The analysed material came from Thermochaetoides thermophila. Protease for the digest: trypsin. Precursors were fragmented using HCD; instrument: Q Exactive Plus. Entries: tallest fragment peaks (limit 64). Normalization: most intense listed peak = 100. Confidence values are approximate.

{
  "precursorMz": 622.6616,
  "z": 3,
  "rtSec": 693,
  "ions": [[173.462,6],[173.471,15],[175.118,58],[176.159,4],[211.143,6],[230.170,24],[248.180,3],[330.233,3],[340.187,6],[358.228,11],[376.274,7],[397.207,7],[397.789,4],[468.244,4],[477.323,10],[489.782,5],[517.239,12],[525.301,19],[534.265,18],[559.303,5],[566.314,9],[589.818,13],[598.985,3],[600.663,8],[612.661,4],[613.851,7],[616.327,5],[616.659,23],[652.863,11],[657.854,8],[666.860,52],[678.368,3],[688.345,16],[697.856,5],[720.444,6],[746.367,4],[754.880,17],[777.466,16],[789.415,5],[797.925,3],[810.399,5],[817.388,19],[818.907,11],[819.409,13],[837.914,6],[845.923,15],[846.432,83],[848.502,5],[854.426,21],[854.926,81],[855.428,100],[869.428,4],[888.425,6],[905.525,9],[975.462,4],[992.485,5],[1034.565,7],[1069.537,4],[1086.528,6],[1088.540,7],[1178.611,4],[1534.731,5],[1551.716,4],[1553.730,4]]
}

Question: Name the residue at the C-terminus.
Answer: That is arginine (R).

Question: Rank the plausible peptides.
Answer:
#1 (+229.16)-QNSEEASK(+229.16)PFDR [firm]

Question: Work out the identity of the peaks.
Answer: b_11++ at 846.432; y_1 at 175.118; b_8++ at 666.860; intact tag at 230.170; p-H2O+++ at 616.659; b_5 at 817.388; y_7++ at 525.301; y_4 at 534.265; y_11++ at 754.880; b_4 at 688.345; y_8++ at 589.818; y_4-NH3 at 517.239; b_1 at 358.228; b_8-H2O++ at 657.854; b_6 at 888.425; b_11-NH3++ at 837.914; y_10++ at 697.856; y_6++ at 489.782; b_3 at 559.303; b_7 at 975.462; y_11-NH3++ at 746.367; a_1 at 330.233